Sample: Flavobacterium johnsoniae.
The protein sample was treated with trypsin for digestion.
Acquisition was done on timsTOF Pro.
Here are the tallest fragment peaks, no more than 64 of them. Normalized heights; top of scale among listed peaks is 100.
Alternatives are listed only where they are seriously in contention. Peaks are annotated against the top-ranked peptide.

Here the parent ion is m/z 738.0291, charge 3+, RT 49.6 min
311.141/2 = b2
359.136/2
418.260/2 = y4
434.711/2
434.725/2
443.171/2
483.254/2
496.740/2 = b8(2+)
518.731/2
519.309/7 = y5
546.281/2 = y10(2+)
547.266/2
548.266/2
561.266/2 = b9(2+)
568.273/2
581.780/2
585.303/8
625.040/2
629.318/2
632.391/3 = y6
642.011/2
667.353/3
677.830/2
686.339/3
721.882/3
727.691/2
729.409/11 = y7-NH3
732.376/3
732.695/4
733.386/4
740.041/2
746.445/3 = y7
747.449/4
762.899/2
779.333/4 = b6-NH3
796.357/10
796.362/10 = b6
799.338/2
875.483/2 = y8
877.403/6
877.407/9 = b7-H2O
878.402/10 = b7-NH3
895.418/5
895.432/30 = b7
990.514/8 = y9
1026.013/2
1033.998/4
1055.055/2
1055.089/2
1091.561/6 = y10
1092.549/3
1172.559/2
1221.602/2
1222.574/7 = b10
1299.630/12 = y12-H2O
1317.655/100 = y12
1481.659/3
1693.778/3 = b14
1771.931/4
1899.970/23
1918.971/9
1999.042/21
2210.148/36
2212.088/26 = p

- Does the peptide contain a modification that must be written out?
  The answer is no.

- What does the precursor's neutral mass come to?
  Neutral mass: 2211.065 Da; formula: (m/z − 1.00728) × 3.

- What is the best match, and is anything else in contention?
  YFKQDNVPETDENITGLTK (very high)

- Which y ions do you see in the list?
  y4, y5, y6, y7, y8, y9, y10 and y12.

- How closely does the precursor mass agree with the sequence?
  The m/z calculates to 738.0305, so the error is -1.8 ppm.

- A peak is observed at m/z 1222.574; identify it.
  The peak at m/z 1222.574 is assigned to b10, which represents the first 10 residues (YFKQDNVPET), charge 1+.

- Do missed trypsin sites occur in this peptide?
  The count is 1, after K3.